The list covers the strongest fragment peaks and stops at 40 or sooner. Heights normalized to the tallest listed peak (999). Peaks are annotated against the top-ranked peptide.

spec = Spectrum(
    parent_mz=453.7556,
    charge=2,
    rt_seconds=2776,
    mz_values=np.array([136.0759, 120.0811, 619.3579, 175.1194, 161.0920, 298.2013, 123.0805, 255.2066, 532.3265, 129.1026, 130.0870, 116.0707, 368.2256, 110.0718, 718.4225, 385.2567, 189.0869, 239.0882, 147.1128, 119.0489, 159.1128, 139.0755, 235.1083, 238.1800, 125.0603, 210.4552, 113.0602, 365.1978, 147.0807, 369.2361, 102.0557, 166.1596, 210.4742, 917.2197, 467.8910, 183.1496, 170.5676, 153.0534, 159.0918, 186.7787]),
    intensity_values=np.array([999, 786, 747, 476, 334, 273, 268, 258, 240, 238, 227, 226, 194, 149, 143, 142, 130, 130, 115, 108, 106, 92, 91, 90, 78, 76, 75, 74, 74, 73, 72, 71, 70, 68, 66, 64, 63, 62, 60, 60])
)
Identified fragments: y1 175.1194, y3 385.2567, y4 532.3265, y5 619.3579, y6 718.4225, b2 189.0869, a2 161.0920, internal SF 235.1083, F immonium 120.0811
Ranked matches:
  TSVSFPLR | 0.99
Chemical formula: C41H67N11O12
Precursor error: -0.5 ppm
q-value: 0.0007
Protein match: Uncharacterized protein (PHATRDRAFT_49838, B7GC08)
Protein's organism: Phaeodactylum tricornutum

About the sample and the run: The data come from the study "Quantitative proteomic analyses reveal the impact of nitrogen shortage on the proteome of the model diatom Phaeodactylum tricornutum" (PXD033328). The sample was obtained from Phaeodactylum tricornutum. Experimental condition: strain: Pt1 CCMP2561; material: cells; time: 7 days. Digestion: trypsin. Acquired on Q Exactive HF with HCD.